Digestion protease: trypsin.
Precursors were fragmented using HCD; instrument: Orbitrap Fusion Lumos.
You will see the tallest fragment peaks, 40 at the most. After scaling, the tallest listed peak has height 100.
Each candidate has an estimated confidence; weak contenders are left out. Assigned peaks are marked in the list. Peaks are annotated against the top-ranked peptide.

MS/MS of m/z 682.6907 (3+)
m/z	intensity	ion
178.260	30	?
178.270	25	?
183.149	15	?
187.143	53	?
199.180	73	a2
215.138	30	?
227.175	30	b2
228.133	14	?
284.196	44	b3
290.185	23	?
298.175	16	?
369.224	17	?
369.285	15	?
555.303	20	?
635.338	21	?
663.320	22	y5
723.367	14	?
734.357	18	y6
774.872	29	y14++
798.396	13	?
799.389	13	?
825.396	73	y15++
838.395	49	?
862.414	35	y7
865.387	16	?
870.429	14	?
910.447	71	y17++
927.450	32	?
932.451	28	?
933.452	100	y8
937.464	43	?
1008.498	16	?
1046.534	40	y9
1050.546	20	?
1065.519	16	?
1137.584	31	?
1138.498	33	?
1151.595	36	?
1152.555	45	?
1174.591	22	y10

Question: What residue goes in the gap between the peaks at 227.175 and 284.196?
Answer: It works out to 57.021, which fits glycine (G) (residue mass 57.021).

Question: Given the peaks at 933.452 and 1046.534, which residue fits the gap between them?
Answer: The residue mass of leucine or isoleucine (L/I) is 113.084, which matches the gap of 113.082.

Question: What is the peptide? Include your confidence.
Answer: LLGLTGSTEQIAQATHSYR (confidence 99%)
Probably co-isolated: TLTIVDTGIGM[+15.9949]TK, charge 2, m/z 683.37; its peaks: b2 215.138, y7 723.367, y8 838.395, y9 937.464, y10 1050.546, y11 1151.595